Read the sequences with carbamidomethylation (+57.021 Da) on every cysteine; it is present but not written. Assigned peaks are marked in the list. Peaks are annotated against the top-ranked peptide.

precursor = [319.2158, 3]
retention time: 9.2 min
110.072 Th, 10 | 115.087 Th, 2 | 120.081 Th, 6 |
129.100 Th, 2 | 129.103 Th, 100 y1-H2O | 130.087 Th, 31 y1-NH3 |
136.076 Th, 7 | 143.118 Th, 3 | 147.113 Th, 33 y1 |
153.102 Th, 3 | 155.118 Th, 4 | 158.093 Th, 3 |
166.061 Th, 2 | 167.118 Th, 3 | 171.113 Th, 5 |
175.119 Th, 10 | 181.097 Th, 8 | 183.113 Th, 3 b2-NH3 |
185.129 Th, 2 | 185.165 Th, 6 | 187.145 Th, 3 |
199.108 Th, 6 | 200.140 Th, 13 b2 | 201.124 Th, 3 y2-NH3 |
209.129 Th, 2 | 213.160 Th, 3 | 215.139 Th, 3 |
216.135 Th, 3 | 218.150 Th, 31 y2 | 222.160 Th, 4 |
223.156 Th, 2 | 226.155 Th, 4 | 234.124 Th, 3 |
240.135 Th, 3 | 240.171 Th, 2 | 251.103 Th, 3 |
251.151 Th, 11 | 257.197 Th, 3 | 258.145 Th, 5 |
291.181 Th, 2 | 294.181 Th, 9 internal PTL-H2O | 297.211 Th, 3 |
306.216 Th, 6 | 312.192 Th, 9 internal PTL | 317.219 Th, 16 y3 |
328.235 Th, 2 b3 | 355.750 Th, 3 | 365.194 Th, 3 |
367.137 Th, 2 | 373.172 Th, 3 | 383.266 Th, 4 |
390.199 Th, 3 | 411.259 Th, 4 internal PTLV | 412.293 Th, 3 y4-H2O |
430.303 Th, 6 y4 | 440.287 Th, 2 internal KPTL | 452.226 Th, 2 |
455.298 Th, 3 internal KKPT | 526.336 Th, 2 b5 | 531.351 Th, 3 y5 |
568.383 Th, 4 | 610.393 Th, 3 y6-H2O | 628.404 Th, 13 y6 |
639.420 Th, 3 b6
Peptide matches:
#1 AKKPTLVAK (almost certain, 99%)
Modifications: none; Elemental formula: C44H82N12O11; Calculated mass: 954.6226 Da; Mass error: +3.1 ppm; Share of listed intensity explained: 63%; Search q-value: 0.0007; Taxon: Mus musculus; Neutral mass: 954.626 Da

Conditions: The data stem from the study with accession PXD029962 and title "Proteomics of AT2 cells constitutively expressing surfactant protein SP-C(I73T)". Sample from Mus musculus. Conditions of this sample: strain: C57BL/6J; material: isolated lung alveolar type 2 cells; genotype: wild type (WT/CreERT). Proteolytic enzyme: trypsin. Precursors were fragmented using HCD; instrument: Q Exactive HF.